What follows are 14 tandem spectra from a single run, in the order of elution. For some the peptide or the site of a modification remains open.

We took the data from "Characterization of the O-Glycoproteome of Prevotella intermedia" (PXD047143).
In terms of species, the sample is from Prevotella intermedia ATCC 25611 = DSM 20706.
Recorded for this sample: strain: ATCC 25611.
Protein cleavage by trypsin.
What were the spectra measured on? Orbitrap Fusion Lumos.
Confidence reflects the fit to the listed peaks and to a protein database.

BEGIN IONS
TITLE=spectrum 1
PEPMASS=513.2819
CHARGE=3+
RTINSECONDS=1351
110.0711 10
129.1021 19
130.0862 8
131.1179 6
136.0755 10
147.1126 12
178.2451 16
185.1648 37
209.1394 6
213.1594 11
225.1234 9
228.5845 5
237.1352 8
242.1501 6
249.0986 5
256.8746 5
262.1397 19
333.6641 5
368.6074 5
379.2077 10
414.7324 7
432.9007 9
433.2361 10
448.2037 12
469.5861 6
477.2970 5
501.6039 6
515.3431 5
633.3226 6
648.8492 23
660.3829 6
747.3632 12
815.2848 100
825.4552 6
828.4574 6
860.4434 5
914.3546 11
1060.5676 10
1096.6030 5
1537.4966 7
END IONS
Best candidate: IQHVSLINK(cam)ADDK
Est. probability: 0.75
What each peak is:
- y11^2+, 648.8492
- y2, 262.1397
- y1-H2O, 129.1021
- y1, 147.1126
- y6, 747.3632
- y4, 448.2037
- y11^3+ isotope, 433.2361
- immonium H, 110.0711
- y9, 1060.5676
- b3, 379.2077
- b2-NH3, 225.1234
- y11^3+, 432.9007
- y1-NH3, 130.0862
- y5, 633.3226
- b6-H2O, 660.3829
- b2, 242.1501
- y7, 860.4434

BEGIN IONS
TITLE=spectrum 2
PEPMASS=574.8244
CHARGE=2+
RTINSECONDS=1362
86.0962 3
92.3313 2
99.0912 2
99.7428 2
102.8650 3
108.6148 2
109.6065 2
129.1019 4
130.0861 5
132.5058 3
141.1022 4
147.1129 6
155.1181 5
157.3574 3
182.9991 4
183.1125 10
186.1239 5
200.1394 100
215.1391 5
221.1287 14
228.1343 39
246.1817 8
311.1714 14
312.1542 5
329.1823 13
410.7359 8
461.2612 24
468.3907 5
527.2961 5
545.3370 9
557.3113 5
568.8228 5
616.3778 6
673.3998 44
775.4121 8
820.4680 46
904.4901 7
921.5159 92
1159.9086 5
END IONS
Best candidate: NITFGAK(cam)NVK
Est. probability: 0.75
What each peak is:
- a2, 200.1394
- y8, 921.5159
- y7, 820.4680
- y6, 673.3998
- b2, 228.1343
- y8^2+, 461.2612
- b3-H2O, 311.1714
- b3, 329.1823
- y4, 545.3370
- y2, 246.1817
- y7^2+, 410.7359
- y8-NH3, 904.4901
- y5, 616.3778
- y1, 147.1129
- internal IT, 215.1391
- y1-NH3, 130.0861
- b3-NH3, 312.1542
- y1-H2O, 129.1019
- immonium L/I, 86.0962

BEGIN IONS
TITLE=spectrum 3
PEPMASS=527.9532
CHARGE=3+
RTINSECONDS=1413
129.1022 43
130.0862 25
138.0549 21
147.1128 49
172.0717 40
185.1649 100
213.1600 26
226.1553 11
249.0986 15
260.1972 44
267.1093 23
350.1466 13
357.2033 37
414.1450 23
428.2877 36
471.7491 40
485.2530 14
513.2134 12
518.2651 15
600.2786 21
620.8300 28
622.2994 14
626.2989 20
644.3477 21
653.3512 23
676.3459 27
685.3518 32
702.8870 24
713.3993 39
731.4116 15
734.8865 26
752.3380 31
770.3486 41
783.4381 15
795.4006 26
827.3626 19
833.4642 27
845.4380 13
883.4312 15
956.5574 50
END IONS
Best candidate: LVEHM(ox)PKW(ox)TPALK
Est. probability: 0.70
What each peak is:
- a2, 185.1649
- y8, 956.5574
- y1, 147.1128
- y2, 260.1972
- y1-H2O, 129.1022
- y6-H2O, 713.3993
- y6-H2O^2+, 357.2033
- y4, 428.2877
- y11^2+, 685.3518
- y10^2+, 620.8300
- y11-H2O^2+, 676.3459
- b2, 213.1600
- y12^2+, 734.8865
- y1-NH3, 130.0862
- y12-CH4SO^2+, 702.8870
- y11-CH4SO^2+, 653.3512
- internal EH, 267.1093
- internal EHM(ox), 414.1450
- b5, 626.2989
- y6, 731.4116
- internal EH-H2O, 249.0986
- internal VEHM(ox), 513.2134
- internal PK, 226.1553

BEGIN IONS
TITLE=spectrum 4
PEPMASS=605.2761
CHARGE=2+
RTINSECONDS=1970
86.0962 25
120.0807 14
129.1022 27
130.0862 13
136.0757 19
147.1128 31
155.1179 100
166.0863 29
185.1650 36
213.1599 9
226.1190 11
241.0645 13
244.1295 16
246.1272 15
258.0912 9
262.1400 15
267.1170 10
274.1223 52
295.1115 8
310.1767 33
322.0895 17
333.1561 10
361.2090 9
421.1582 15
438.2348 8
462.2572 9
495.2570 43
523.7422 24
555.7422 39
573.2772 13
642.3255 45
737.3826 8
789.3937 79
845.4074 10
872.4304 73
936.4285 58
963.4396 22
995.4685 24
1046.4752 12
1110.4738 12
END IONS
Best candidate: not identified

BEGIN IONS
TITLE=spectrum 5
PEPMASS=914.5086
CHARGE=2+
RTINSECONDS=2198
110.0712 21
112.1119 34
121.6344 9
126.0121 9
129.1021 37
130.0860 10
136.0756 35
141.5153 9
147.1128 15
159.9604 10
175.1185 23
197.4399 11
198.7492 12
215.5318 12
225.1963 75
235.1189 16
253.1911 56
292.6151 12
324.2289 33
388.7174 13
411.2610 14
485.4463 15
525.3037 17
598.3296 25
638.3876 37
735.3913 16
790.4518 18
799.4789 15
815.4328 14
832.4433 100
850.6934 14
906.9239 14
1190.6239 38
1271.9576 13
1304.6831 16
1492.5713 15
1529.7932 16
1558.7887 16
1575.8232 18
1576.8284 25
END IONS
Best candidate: (+26)-IIASNLSTAVPHHSLNK
Est. probability: 0.85
What each peak is:
- y7, 832.4433
- a2, 225.1963
- b2, 253.1911
- y11, 1190.6239
- y1-H2O, 129.1021
- b6, 638.3876
- a1, 112.1119
- b3, 324.2289
- y15 isotope, 1576.8284
- y5, 598.3296
- immonium H, 110.0712
- y15, 1575.8232
- b5, 525.3037
- y6, 735.3913
- internal PH, 235.1189
- y15-NH3, 1558.7887
- y1, 147.1128
- b4, 411.2610
- y1-NH3, 130.0860

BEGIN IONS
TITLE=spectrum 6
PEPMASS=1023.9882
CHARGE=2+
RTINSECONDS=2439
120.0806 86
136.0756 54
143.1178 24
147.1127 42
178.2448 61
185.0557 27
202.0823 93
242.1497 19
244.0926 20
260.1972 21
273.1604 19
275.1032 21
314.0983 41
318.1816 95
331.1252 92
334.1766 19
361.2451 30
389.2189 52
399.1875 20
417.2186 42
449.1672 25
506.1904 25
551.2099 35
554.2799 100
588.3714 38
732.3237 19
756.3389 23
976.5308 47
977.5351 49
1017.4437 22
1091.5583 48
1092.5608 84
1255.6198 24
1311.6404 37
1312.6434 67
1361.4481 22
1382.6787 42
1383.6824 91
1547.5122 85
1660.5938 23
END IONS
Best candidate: SNEYGIAGYN(deam)GTTENLTIK with an M+1 precursor
Est. probability: 0.90
What each peak is:
- b2, 202.0823
- b3, 331.1252
- y13 isotope, 1383.6824
- y10 isotope, 1092.5608
- y12 isotope, 1312.6434
- immonium Y, 136.0756
- y9 isotope, 977.5351
- y10, 1091.5583
- y9, 976.5308
- y1, 147.1127
- y13, 1382.6787
- b3-NH3, 314.0983
- y5, 588.3714
- y12, 1311.6404
- b5, 551.2099
- y3, 361.2451
- b2-NH3, 185.0557
- y2, 260.1972
- internal GIA, 242.1497
- internal YGI, 334.1766

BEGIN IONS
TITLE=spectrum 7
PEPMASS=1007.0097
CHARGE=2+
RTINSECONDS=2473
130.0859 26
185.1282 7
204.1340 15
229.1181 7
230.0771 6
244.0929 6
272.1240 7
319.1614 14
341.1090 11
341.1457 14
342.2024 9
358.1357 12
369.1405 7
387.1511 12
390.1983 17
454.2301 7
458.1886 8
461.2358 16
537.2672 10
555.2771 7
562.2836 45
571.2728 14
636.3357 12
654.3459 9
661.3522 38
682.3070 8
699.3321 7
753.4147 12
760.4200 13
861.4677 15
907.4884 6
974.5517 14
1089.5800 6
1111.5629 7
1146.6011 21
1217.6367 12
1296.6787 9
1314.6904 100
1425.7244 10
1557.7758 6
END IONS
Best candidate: no peptide assigned

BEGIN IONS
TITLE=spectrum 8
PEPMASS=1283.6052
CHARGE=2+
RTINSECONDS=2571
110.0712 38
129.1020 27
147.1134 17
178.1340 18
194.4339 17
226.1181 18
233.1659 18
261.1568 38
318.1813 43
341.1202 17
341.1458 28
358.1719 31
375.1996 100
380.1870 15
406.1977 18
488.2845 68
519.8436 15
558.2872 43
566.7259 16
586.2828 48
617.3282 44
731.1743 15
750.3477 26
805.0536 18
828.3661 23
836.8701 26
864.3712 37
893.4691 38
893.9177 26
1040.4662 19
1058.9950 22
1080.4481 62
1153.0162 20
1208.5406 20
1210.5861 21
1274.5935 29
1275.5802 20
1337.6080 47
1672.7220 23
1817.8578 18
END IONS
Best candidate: IFGMHYDTDKFTTDLYEINNK with an M+1 precursor
Est. probability: 0.99
What each peak is:
- y3, 375.1996
- y4, 488.2845
- b9, 1080.4481
- b5, 586.2828
- b11-H2O, 1337.6080
- y5, 617.3282
- b3, 318.1813
- a5, 558.2872
- immonium H, 110.0712
- b2, 261.1568
- y7, 893.4691
- b7, 864.3712
- y3-NH3, 358.1719
- prec-NH3^2+, 1274.5935
- y1-H2O, 129.1020
- b14^2+, 836.8701
- b14-NH3^2+, 828.3661
- b14, 1672.7220
- y17^2+, 1058.9950
- y10, 1210.5861
- b19^2+, 1153.0162
- b10, 1208.5406
- internal LYE, 406.1977
- a2, 233.1659
- y1, 147.1134

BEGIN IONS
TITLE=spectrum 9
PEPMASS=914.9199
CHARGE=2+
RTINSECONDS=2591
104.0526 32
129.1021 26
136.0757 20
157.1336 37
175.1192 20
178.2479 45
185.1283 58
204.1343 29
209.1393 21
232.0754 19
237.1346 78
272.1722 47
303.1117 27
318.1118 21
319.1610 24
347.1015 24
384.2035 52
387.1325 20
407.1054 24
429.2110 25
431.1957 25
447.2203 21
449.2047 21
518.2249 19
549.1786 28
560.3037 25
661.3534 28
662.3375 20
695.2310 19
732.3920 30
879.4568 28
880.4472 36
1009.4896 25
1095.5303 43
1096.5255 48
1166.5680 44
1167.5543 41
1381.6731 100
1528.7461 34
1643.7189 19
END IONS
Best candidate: IAMDC(cam)AASEFATLENGK with an M+1 precursor
Est. probability: 0.99
What each peak is:
- b2, 185.1283
- y10 isotope, 1096.5255
- y11, 1166.5680
- y10, 1095.5303
- a2, 157.1336
- immonium M, 104.0526
- y7, 732.3920
- y2, 204.1343
- y6, 661.3534
- y8, 879.4568
- internal C(cam)AA, 303.1117
- y1-H2O, 129.1021
- y5, 560.3037
- b4, 431.1957
- y4-H2O, 429.2110
- internal MDC(cam), 407.1054
- internal DC(cam)A, 347.1015
- y4, 447.2203
- internal AMD, 318.1118
- internal EFAT, 449.2047

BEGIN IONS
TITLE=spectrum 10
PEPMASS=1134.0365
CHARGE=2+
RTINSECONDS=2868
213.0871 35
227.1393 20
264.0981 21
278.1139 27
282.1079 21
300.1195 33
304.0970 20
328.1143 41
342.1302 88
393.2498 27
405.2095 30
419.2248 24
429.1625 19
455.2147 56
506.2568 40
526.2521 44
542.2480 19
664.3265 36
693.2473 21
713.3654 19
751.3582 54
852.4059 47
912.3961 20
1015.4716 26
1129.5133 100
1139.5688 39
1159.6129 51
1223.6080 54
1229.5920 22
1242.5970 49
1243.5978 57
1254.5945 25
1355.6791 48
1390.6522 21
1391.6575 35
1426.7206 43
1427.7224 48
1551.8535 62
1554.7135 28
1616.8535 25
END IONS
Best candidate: (ac)-EQSPDELALINYTSGTTGNSK
Est. probability: 0.45
What each peak is:
- y11, 1129.5133
- internal PDE, 342.1302
- y12 isotope, 1243.5978
- internal PDEL, 455.2147
- y8, 751.3582
- y12, 1242.5970
- y14 isotope, 1427.7224
- y13, 1355.6791
- y9, 852.4059
- internal PDELA, 526.2521
- y14, 1426.7206
- y5, 506.2568
- y7, 664.3265
- b2, 300.1195
- y4, 405.2095
- y10, 1015.4716
- b2-H2O, 282.1079
- b8, 912.3961
- internal SPDE, 429.1625

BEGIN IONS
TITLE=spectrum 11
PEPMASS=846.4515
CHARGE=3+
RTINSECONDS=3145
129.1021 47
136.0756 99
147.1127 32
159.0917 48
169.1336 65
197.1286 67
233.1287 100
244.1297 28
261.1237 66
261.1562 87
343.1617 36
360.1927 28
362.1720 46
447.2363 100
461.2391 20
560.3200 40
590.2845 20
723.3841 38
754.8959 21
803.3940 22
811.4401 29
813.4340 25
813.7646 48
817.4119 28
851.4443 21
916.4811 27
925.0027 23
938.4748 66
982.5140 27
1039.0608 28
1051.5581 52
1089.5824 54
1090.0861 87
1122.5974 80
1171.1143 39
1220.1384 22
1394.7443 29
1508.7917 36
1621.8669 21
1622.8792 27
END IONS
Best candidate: VPYTLDNLLNSK(cam)ALSQYLWNK
Est. probability: 0.75
What each peak is:
- y3, 447.2363
- internal PY-CO, 233.1287
- immonium Y, 136.0756
- y2, 261.1562
- y18^2+ isotope, 1090.0861
- y9, 1122.5974
- b2, 197.1286
- internal PY, 261.1237
- y7, 938.4748
- a2, 169.1336
- y18^2+, 1089.5824
- y8, 1051.5581
- y20^3+ isotope, 813.7646
- immonium W, 159.0917
- y1-H2O, 129.1021
- internal PYT, 362.1720
- y4, 560.3200
- y19^2+, 1171.1143
- y5, 723.3841
- internal LDN, 343.1617
- y12, 1508.7917
- y1, 147.1127
- y13^2+, 811.4401
- y11, 1394.7443
- y2-NH3, 244.1297
- b3, 360.1927
- y17^2+, 1039.0608
- y13 isotope, 1622.8792
- y16^2+, 982.5140
- b8, 916.4811
- y20^3+, 813.4340
- y15^2+, 925.0027
- b7, 803.3940
- y12^2+, 754.8959
- y13, 1621.8669
- y6, 851.4443
- internal PYTLD, 590.2845
- b4, 461.2391

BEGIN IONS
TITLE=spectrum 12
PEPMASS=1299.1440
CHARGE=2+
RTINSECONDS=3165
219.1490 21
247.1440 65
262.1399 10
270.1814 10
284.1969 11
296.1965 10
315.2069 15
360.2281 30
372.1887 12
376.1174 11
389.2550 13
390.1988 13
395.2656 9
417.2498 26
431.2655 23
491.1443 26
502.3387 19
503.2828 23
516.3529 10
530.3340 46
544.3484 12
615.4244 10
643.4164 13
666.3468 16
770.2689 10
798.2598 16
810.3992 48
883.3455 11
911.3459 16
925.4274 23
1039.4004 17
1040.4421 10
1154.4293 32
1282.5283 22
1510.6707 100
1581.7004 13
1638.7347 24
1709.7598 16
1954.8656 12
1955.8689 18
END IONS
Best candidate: VFILGIGSTAGAPIP(ox)M(ox)DDGSYLQDK
Est. probability: 0.45
Could also be: VFILGIGSTAGAP(ox)IPM(ox)DDGSYLQDK (prob. 0.25)
Too few site-determining ions to place the modification firmly.
What each peak is (best match):
- y13, 1510.6707
- b2, 247.1440
- y7, 810.3992
- b5, 530.3340
- b3, 360.2281
- internal P(ox)M(ox)DD, 491.1443
- y15, 1638.7347
- y4, 503.2828
- y8, 925.4274
- internal FILG, 431.2655
- y11-H2O, 1282.5283
- a2, 219.1490
- a5, 502.3387
- y19 isotope, 1955.8689
- y5, 666.3468
- y16, 1709.7598
- y14, 1581.7004
- y3, 390.1988
- b6, 643.4164
- y19, 1954.8656
- y3-H2O, 372.1887
- internal P(ox)M(ox)D, 376.1174
- internal ILG, 284.1969
- y2, 262.1399
- a6, 615.4244

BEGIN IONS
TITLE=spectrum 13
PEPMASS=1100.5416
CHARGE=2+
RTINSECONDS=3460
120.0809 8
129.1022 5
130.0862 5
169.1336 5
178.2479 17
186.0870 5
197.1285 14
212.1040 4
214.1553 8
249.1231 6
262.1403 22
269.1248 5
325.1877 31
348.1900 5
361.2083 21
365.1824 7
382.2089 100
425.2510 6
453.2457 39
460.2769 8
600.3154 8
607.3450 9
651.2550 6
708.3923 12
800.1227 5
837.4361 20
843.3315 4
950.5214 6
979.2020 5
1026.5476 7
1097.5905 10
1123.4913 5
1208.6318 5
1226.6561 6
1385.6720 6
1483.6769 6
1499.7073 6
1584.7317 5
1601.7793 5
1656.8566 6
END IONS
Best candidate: (+26)-IGQGAFTNC(cam)QFIETFVVDK
Est. probability: 0.90
What each peak is:
- b4, 382.2089
- b5, 453.2457
- b3, 325.1877
- y2, 262.1403
- y3, 361.2083
- y7, 837.4361
- b2, 197.1285
- y6, 708.3923
- y9, 1097.5905
- y5, 607.3450
- y4, 460.2769
- immonium F, 120.0809
- b6, 600.3154
- b4-NH3, 365.1824
- a5, 425.2510
- y11, 1385.6720
- internal FT, 249.1231
- y8, 950.5214
- y1-H2O, 129.1022
- y1-NH3, 130.0862
- a2, 169.1336
- internal TFV, 348.1900
- internal GQ, 186.0870

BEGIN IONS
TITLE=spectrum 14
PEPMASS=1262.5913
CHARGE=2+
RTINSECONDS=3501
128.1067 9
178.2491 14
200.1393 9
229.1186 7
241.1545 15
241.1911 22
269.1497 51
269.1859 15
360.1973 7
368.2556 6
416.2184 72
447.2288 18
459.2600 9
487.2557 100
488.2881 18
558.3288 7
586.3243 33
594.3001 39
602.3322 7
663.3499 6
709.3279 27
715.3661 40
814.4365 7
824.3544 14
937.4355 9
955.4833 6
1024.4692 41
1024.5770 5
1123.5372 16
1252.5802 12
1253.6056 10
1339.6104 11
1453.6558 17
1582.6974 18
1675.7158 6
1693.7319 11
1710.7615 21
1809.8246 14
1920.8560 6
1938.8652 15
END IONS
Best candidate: (+26)-LEFAVEVQENSEVSLDDFSANR
Est. probability: 0.90
What each peak is:
- b4, 487.2557
- b3, 416.2184
- b2, 269.1497
- y9, 1024.4692
- b6, 715.3661
- y5, 594.3001
- b5, 586.3243
- y6, 709.3279
- y15, 1710.7615
- y4, 447.2288
- y14, 1582.6974
- y13, 1453.6558
- y10, 1123.5372
- y17, 1938.8652
- a2, 241.1545
- y16, 1809.8246
- y7, 824.3544
- y11, 1252.5802
- y15-NH3, 1693.7319
- y12, 1339.6104
- y8, 937.4355
- a4, 459.2600
- y3, 360.1973
- b7, 814.4365
- a5, 558.3288
- internal VE, 229.1186
- y17-H2O, 1920.8560